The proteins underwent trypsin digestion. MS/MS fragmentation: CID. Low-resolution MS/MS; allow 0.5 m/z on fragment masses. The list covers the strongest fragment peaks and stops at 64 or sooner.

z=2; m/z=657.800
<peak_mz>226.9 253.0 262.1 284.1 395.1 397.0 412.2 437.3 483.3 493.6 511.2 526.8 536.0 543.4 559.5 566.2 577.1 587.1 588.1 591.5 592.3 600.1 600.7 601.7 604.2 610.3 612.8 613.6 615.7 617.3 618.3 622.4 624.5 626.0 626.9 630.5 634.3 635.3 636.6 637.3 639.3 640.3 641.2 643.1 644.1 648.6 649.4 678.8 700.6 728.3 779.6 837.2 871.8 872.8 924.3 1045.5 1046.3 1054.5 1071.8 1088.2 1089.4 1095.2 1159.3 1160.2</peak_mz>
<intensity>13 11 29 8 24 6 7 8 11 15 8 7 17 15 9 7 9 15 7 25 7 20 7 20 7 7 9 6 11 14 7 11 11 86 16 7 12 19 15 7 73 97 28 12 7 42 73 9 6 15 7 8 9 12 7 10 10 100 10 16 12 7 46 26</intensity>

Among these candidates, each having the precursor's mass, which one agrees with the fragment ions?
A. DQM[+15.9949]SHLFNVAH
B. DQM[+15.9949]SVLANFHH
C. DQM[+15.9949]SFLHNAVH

Best fit: A
b and y ions matched to peaks: 11 for A, 7 for B and 7 for C.

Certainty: very high, 99%
Identified fragments:
  587.1 y5
  837.2 y7
  924.3 y8
  600.1 y10^2
  728.3 b6
  1088.2 b9
  1159.3 b10
  226.9 y2 or b2-NH3
  648.6 parent-H2O^2
  588.1 y5 M+1
  1089.4 b9 M+1
  1160.2 b10 M+1